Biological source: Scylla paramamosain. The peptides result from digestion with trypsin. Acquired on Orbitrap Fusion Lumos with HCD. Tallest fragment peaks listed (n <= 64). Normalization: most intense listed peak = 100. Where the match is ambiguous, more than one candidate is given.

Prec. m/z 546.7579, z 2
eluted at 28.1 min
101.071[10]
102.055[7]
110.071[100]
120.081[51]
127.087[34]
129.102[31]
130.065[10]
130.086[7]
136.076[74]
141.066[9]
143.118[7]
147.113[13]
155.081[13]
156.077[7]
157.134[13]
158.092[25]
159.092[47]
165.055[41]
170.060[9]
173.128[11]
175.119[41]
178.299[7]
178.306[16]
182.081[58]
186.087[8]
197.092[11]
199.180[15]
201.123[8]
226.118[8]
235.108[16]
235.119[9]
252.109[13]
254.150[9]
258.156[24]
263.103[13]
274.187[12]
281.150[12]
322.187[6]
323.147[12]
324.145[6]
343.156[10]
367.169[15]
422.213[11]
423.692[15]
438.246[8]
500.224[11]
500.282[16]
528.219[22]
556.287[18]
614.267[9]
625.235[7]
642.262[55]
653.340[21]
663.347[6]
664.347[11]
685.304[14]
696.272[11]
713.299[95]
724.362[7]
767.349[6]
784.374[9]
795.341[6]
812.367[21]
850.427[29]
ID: DFQHNAVVY
Confidence: 0.99
Modified residues: none; Formula: C50H69N13O15; Matched intensity: 53%; Backbone bonds with an ion: 6 of 8; From protein: Class II aldolase/adducin N-terminal domain-containing protein (O3P69_017612, A0AAW0TXE0); Protein positions: 568-576; Organism: Scylla paramamosain; Cleavage: one end was not made by the enzyme
Marked peaks: 101.071 is Imm-Q, 110.071 is Imm-H, 120.081 is Imm-F, 136.076 is Imm-Y, 158.092 is NA-CO internal, 182.081 is y1, 186.087 is NA internal, 235.108 is a2, 252.109 is HN internal, 263.103 is b2, 281.150 is y2, 323.147 is HNA internal, 422.213 is HNAV internal, 500.224 is a4, 528.219 is b4, 614.267 is a5, 625.235 is b5-NH3, 642.262 is b5, 685.304 is a6, 696.272 is b6-NH3, 713.299 is b6, 784.374 is a7, 795.341 is b7-NH3, 812.367 is b7